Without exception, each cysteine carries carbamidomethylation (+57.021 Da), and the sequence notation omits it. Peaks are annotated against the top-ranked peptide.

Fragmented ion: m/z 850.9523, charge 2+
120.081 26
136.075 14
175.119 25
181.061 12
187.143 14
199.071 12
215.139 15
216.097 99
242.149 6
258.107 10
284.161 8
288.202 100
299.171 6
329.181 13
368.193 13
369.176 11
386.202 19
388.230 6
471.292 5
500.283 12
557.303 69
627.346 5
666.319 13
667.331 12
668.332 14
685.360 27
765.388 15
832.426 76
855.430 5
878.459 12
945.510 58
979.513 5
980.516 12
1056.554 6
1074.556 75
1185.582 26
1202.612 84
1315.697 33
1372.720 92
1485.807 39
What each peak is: {"175.119": "y1", "288.202": "y2", "500.283": "y4", "557.303": "y5", "685.360": "y6", "832.426": "y7", "945.510": "y8", "1074.556": "y9", "1202.612": "y10", "1315.697": "y11", "1372.720": "y12", "1485.807": "y13", "216.097": "b2", "329.181": "b3", "386.202": "b4", "627.346": "b6", "668.332": "y6-NH3", "1056.554": "y9-H2O", "1185.582": "y10-NH3", "199.071": "b2-NH3", "368.193": "b4-H2O", "369.176": "b4-NH3", "242.149": "int(QL)", "258.107": "int(QE)", "299.171": "int(QLG)", "120.081": "F immonium"}
ID: SQLGLQELFQGPDLR
Confidence: firm, 99%
Elemental formula: C75H121N21O24; Calculated mass: 1699.8893 Da; Cleavages seen: 12 of 14; Observed mass: 1699.890 Da; Peptide ends: one end was not made by the enzyme

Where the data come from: Proteins were digested with trypsin. MS/MS acquired on Q Exactive Plus.